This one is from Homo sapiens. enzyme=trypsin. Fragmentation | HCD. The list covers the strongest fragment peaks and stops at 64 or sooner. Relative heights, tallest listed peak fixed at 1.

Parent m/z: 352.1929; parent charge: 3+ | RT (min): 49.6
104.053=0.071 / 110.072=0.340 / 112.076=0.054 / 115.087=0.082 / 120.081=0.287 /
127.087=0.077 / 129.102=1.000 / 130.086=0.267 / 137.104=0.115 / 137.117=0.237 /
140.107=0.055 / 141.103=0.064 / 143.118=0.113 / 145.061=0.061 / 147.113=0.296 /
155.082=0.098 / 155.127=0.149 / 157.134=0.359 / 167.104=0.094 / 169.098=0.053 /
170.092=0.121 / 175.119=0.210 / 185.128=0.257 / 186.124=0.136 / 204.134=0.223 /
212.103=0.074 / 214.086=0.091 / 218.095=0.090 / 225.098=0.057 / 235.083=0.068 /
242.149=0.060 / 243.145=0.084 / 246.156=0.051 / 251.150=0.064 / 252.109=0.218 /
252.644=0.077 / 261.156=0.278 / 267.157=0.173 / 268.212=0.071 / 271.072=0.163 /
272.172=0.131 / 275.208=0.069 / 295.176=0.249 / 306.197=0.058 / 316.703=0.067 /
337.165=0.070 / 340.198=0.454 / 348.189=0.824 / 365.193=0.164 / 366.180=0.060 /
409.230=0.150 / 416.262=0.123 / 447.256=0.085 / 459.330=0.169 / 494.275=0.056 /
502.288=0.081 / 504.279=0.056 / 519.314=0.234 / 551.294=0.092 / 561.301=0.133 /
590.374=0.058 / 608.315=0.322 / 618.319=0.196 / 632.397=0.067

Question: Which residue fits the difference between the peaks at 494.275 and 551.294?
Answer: Subtraction gives 57.019, which matches the residue mass of glycine (G) (57.021).

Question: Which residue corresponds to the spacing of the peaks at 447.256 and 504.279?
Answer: Peak-to-peak difference 57.023; matches glycine (G), residue mass 57.021.

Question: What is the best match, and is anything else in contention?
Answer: KGPGPGGGVSGGK
Conf.: confident

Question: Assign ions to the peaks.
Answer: y(1) (147.113) | y(2) (204.134) | y(3) (261.156) | y(4) (348.189) | y(5) (447.256) | y(6) (504.279) | y(6)^2+ (252.644) | y(7) (561.301) | y(8) (618.319) | b(2) (186.124) | b(4) (340.198) | b(6) (494.275) | b(7) (551.294) | b(8) (608.315) | y(1)-H2O (129.102) | y(1)-NH3 (130.086) | y(3)-H2O (243.145) | b(2)-NH3 (169.098) | internal-GPG (212.103) | internal-PGPGG (366.180)